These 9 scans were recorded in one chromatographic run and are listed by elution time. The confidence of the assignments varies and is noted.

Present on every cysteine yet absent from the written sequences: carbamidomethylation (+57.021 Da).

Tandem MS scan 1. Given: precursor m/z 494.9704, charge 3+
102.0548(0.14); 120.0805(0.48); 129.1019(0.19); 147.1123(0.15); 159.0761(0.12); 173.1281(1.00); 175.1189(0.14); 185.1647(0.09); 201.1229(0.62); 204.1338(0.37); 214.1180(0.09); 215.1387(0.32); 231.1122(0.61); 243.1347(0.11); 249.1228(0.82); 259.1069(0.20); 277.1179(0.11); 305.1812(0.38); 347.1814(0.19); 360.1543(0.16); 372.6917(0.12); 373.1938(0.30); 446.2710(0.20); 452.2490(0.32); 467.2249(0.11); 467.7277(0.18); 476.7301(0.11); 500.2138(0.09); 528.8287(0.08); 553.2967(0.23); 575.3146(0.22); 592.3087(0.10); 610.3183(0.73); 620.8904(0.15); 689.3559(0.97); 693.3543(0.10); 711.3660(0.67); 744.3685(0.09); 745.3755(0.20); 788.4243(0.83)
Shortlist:
#1 TLPIIKNKESALR	75%
#2 other	25%
Neutral mass: 1481.889 Da
Fragment matches: imm. E = 102.0548 | y1 = 175.1189 | b2 = 215.1387 | y4 = 446.2710 | y5 = 575.3146
Looks chimeric with: EFTGTFTGK, 2+, precursor 494.24. Ions: y1 = 147.1123 | y2 = 204.1338 | b2 = 277.1179 | y3 = 305.1812 | y4 = 452.2490 | y5 = 553.2967 | y6 = 610.3183 | y7 = 711.3660

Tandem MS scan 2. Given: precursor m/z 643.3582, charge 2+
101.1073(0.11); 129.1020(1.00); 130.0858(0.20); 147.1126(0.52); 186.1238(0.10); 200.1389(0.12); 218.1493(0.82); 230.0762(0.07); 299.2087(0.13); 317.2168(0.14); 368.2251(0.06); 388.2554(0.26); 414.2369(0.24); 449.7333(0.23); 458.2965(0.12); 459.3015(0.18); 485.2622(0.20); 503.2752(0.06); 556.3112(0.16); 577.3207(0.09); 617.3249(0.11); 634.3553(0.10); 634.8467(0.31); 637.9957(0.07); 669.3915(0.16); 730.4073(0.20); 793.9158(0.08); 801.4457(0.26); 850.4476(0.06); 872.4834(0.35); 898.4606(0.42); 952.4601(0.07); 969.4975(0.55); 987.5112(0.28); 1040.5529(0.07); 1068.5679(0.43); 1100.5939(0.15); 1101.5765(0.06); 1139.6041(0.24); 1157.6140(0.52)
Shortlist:
#1 KGLDAALNDAVAK	99%
Modifications: none
Formula: C55H96N16O19
Neutral mass: 1284.702 Da
Order not fixed by the main ion series: N8-D9
Fragment matches: a1 = 101.1073 | y1-H2O = 129.1020 | y1-NH3 = 130.0858 | y1 = 147.1126 | b2 = 186.1238 | y2-H2O = 200.1389 | y2 = 218.1493 | ND internal = 230.0762 | b3 = 299.2087 | y3 = 317.2168 | y4 = 388.2554 | b4 = 414.2369 | b9^2+ = 449.7333 | b6 = 556.3112 | y6 = 617.3249 | prec-H2O^2+ = 634.3553 | prec-NH3^2+ = 634.8467 | b7 = 669.3915 | y7 = 730.4073 | y8 = 801.4457 | y9 = 872.4834 | b9 = 898.4606 | b10 = 969.4975 | y10 = 987.5112 | b11 = 1068.5679 | y11 = 1100.5939 | b12 = 1139.6041 | y12 = 1157.6140

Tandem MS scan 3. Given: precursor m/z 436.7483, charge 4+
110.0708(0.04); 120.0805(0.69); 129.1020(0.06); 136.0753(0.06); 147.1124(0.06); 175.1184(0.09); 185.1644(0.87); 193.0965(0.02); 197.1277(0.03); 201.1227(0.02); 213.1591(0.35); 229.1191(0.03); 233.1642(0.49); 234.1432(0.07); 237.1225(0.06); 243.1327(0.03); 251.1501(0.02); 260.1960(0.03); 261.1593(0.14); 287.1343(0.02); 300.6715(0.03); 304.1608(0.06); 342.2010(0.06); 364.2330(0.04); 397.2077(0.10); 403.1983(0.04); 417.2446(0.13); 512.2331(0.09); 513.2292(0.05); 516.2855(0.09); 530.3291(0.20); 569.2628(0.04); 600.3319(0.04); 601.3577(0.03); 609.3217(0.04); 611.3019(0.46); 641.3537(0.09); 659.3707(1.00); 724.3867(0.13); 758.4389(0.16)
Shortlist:
#1 LLHVPERADIPENIK	90%
Modifications: none
Formula: C78H130N22O23
Neutral mass: 1742.964 Da
Order not fixed by the main ion series: L1-H3, P5-D9, P11-N13
Fragment matches: imm. H = 110.0708 | y1-H2O = 129.1020 | y1 = 147.1124 | y2 = 260.1960 | y5^2+ = 300.6715 | b3 = 364.2330 | b9^2+ = 516.2855 | y5 = 600.3319 | y11^2+ = 641.3537
Looks chimeric with: LVEIIER, 2+, precursor 436.27. Ions: y1 = 175.1184 | b2 = 213.1591 | y2 = 304.1608 | b3 = 342.2010 | y3 = 417.2446 | y4 = 530.3291 | y5 = 659.3707 | y6 = 758.4389

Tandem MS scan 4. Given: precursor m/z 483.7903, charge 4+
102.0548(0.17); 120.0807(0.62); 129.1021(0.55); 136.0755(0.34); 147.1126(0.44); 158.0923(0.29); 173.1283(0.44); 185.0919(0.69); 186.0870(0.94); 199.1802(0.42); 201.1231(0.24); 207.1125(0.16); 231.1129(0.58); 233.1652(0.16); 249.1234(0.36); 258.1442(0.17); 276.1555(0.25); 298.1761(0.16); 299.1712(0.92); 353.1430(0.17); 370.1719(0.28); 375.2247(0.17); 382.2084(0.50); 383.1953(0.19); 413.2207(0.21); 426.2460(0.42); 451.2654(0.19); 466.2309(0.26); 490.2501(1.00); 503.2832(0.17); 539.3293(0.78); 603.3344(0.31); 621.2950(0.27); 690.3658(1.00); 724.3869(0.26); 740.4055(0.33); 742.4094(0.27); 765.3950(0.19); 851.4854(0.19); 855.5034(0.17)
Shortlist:
#1 KILADGGSIIIGSHLGRPK	60%
#2 other	40%
Neutral mass: 1931.132 Da
Fragment matches: y1-H2O = 129.1021 | y1 = 147.1126 | y8^2+ = 426.2460 | y10^2+ = 539.3293 | b8 = 742.4094 | y8 = 851.4854
Looks chimeric with: EFSIDVEK, 2+, precursor 483.74. Ions: y2 = 276.1555 | y3 = 375.2247 | y4 = 490.2501 | y5 = 603.3344 | y6 = 690.3658

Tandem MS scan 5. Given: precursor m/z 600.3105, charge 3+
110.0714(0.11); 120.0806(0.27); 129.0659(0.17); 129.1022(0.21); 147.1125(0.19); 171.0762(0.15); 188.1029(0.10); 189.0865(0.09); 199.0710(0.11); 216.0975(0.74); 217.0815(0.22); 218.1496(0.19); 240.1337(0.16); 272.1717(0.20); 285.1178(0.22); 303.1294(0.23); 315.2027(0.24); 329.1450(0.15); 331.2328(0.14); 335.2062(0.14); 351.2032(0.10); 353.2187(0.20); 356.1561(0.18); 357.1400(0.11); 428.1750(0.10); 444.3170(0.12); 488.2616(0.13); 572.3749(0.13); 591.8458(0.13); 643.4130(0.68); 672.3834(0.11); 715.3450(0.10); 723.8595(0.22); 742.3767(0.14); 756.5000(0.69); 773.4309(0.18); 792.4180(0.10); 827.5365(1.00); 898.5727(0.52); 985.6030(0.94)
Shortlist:
#1 [Gln->pyro-Glu]-QKLPSNNGGFTAIHFGK	90%
Modifications: cyclisation to pyroglutamate on the N-terminus
Formula: C82H123N23O23
Neutral mass: 1797.910 Da
Order not fixed by the main ion series: Q1-K2, P4-F10, A12-I13, F15-G16
Fragment matches: imm. H = 110.0714 | imm. F = 120.0806 | y1-H2O = 129.1022 | y1 = 147.1125 | b2 = 240.1337 | b3-H2O = 335.2062 | y3 = 351.2032 | b3 = 353.2187 | y4 = 488.2616 | y6 = 672.3834 | y14-NH3^2+ = 715.3450 | y14^2+ = 723.8595 | y7 = 773.4309
Looks chimeric with: TNSAALAQILAK, 2+, precursor 600.85. Ions: b2 = 216.0975 | y2 = 218.1496 | b3 = 303.1294 | y3 = 331.2328 | y4 = 444.3170 | y5 = 572.3749 | y6 = 643.4130 | y7 = 756.5000 | y8 = 827.5365 | y9 = 898.5727 | y10 = 985.6030

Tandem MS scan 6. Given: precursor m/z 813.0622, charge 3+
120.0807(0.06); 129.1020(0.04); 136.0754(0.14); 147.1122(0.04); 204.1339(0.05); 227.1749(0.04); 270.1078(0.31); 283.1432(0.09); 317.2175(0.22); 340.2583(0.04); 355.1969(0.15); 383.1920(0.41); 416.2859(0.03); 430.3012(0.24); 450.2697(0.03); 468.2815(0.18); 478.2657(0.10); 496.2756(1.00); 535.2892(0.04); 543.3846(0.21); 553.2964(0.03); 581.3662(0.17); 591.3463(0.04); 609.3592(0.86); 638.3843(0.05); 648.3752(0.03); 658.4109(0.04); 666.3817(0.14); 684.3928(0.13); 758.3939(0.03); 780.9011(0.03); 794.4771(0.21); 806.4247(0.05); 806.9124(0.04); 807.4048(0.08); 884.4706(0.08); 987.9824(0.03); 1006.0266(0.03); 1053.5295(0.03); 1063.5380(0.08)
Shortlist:
#1 GGANYNLTENHNVFVNAGYINR	60%
#2 other	40%
Neutral mass: 2436.165 Da
Fragment matches: imm. F = 120.0807 | imm. Y = 136.0754 | y7 = 807.4048 | y17^2+ = 987.9824 | y9 = 1053.5295

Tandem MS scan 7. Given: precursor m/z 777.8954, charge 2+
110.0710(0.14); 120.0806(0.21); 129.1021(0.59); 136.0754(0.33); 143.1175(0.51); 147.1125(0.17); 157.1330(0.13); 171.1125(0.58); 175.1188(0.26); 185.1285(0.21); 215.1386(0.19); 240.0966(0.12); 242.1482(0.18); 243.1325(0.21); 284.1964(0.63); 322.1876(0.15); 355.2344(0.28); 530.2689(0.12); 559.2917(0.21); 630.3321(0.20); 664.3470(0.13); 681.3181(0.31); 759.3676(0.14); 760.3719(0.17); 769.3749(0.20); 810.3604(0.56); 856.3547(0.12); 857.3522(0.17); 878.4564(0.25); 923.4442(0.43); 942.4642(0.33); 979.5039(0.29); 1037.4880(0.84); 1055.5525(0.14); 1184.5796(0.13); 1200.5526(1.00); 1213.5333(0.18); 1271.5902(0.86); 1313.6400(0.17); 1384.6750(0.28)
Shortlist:
#1 AVIAYNLETEEFR	99%
Modifications: none
Formula: C70H107N17O23
Neutral mass: 1553.776 Da
Order not fixed by the main ion series: A1-V2, T9-E11
Fragment matches: imm. F = 120.0806 | imm. Y = 136.0754 | a2 = 143.1175 | IA-CO internal = 157.1330 | b2 = 171.1125 | y1 = 175.1188 | IA internal = 185.1285 | LE-CO internal = 215.1386 | LE internal = 243.1325 | b3 = 284.1964 | y2 = 322.1876 | b4 = 355.2344 | y5 = 681.3181 | prec-NH3^2+ = 769.3749 | y6 = 810.3604 | y7 = 923.4442 | y8 = 1037.4880 | y9 = 1200.5526 | y10 = 1271.5902 | y11 = 1384.6750

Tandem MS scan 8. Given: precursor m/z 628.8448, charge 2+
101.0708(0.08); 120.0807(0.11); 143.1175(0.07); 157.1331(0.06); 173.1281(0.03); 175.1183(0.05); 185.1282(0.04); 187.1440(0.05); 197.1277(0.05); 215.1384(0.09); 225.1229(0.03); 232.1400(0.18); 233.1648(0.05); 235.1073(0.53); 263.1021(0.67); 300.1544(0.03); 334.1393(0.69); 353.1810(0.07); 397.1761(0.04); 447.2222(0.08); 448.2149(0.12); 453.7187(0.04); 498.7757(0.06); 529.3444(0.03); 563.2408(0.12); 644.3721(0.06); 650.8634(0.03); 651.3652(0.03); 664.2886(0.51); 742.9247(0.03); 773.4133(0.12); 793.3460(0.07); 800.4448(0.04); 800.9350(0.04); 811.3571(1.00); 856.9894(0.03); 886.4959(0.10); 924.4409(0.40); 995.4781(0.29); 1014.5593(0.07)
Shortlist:
#1 EIQIEDLLQR	90%
Modifications: none
Formula: C54H93N15O19
Neutral mass: 1255.675 Da
Order not fixed by the main ion series: E1-I2, L7-Q9
Fragment matches: imm. Q = 101.0708 | y1 = 175.1183 | a2 = 215.1384 | b2-H2O = 225.1229 | b3-H2O = 353.1810 | y8-H2O^2+ = 498.7757 | y4 = 529.3444 | y5 = 644.3721 | y6 = 773.4133 | y7 = 886.4959 | y8 = 1014.5593
Looks chimeric with: DFALFTDTDGR, 2+, precursor 629.29. Ions: y2 = 232.1400 | b2 = 263.1021 | b3 = 334.1393 | b4 = 447.2222 | y4 = 448.2149 | y5 = 563.2408 | y6 = 664.2886 | y7 = 811.3571 | y8 = 924.4409 | y9 = 995.4781

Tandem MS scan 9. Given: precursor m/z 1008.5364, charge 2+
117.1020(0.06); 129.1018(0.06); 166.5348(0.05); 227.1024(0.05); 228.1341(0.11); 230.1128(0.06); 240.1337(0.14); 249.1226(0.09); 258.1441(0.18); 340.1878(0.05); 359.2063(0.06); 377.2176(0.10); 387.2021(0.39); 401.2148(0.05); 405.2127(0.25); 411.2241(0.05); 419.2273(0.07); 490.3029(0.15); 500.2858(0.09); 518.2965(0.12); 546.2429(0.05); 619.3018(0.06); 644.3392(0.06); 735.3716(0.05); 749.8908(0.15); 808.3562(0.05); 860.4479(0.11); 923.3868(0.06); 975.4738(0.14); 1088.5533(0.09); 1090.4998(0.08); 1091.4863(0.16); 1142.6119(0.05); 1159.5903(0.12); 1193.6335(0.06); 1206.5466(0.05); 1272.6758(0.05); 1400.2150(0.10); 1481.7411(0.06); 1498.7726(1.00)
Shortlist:
#1 GVTFIPELAIDQLNETQK	99%
Modifications: none
Formula: C90H146N22O30
Neutral mass: 2015.058 Da
Order not fixed by the main ion series: G1-T3, P6-E7, Q12-L13, N14-K18
Fragment matches: a2 = 129.1018 | PE internal = 227.1024 | LN internal = 228.1341 | TQ internal = 230.1128 | b3-H2O = 240.1337 | TF internal = 249.1226 | b3 = 258.1441 | IPE internal = 340.1878 | a4 = 377.2176 | b4-H2O = 387.2021 | b4 = 405.2127 | PELA internal = 411.2241 | a5 = 490.3029 | b5-H2O = 500.2858 | b5 = 518.2965 | y5 = 619.3018 | y13^2+ = 749.8908 | y7 = 860.4479 | y8 = 975.4738 | y9 = 1088.5533 | y10 = 1159.5903 | y11 = 1272.6758 | y13-NH3 = 1481.7411 | y13 = 1498.7726

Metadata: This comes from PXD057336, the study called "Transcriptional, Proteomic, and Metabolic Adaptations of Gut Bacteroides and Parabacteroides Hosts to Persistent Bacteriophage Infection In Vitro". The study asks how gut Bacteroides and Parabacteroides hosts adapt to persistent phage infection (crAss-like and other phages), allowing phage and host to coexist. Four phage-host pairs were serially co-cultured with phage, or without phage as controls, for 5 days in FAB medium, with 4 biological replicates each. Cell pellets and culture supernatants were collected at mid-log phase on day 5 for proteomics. Protease used: trypsin. Instrument = Orbitrap Exploris 480; fragmentation = HCD.